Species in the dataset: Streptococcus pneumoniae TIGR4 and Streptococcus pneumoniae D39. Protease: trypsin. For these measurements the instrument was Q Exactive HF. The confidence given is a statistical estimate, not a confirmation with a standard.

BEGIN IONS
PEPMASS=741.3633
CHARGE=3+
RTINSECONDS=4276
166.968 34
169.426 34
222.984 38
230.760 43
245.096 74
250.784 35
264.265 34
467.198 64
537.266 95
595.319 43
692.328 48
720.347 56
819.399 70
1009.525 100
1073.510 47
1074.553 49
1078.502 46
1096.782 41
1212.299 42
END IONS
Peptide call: ANSGHPGVVMGAAPM(+15.99)AYSLFTK - 0.60
Annotated peaks: 467.198: b5, 537.266: y9²⁺, 720.347: b8, 819.399: b9, 1009.525: y9-CH4SO, 1073.510: y9, 1078.502: b12